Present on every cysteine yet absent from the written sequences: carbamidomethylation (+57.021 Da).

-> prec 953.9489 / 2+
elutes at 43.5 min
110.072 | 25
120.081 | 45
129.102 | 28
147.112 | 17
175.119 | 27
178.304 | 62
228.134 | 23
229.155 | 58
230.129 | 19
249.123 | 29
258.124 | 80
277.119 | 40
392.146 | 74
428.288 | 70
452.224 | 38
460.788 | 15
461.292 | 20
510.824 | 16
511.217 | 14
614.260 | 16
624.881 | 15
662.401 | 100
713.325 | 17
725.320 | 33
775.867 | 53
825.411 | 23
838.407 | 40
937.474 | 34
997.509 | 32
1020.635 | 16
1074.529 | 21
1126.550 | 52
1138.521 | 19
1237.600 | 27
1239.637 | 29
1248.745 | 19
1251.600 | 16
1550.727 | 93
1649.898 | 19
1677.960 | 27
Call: FEDFEIEGYDPHPAIK 99%
Elemental formula: C89H123N19O28
Calculated mass: 1905.8785 Da
Share of listed intensity explained: 39%
Cleavages seen: 8 of 15
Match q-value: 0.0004
Precursor neutral mass: 1905.883 Da
Residues whose order the peaks leave open: F1-E2, F4-E5, G8-D10, P11-H12, P13-I15
Assigned peaks: 110.072 Imm-H | 120.081 Imm-F | 129.102 y1-H2O | 147.112 y1 | 249.123 a2 | 277.119 b2 | 392.146 b3 | 428.288 y4 | 662.401 y6 | 997.509 y9 | 1126.550 y10 | 1239.637 y11

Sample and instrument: Enzyme used for proteolysis: trypsin. Instrument: Orbitrap Fusion Lumos (fragmentation by HCD).